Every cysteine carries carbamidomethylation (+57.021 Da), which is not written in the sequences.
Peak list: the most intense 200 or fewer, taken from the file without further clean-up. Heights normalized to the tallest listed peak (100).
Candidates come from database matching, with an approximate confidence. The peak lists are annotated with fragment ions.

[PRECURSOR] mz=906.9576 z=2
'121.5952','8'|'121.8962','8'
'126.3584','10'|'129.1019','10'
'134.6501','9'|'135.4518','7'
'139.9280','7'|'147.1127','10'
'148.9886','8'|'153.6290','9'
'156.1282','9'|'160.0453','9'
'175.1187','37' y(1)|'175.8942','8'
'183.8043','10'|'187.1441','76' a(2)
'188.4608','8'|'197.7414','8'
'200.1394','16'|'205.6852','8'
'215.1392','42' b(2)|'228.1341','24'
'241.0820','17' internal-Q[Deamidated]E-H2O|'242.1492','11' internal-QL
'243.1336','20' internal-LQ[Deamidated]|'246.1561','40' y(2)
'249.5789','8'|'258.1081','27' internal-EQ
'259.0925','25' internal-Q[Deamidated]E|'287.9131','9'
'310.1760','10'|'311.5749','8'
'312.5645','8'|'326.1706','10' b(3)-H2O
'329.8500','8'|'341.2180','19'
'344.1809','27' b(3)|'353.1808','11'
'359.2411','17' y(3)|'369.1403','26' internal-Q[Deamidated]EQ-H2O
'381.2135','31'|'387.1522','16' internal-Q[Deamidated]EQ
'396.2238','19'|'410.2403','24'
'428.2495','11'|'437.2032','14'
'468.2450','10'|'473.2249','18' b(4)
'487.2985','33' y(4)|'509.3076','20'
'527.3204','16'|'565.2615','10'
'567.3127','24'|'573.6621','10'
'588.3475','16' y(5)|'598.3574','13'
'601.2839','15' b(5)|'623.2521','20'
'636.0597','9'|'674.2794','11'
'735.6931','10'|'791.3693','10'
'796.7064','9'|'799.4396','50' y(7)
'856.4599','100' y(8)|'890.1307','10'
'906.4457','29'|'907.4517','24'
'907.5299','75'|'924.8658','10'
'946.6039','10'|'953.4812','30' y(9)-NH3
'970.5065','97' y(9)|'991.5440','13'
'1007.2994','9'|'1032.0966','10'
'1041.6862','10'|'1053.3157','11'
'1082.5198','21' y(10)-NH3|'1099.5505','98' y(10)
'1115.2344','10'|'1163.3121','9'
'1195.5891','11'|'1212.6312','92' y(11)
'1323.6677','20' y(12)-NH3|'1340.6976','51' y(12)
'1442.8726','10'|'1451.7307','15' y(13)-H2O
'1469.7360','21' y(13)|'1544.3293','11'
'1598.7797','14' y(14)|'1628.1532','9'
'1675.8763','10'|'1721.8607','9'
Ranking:
1. TLQ[Deamidated]EQLENGPNTQLAR 99%
Modifications: deamidation on Q3
Formula: C75H125N23O29
Intensity explained: 57%
Backbone bonds with an ion: 13 of 15
Protein match: Ribosome-binding protein 1 (RRBP1, Q9P2E9)
Organism: Homo sapiens
Neutral mass: 1811.901 Da
Order not shown by the fragments: T1-L2, P10-N11

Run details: The biological material was derived from Homo sapiens. Recorded for this sample: clinical group: histologically normal; time: fetal; material: liver; extract: basic reversed-phase peptide fractionation; method: basic reversed-phase fractionation, LTQ Orbitrap Elite; fraction: 23. Proteins were proteolysed with trypsin. Fragmentation = HCD.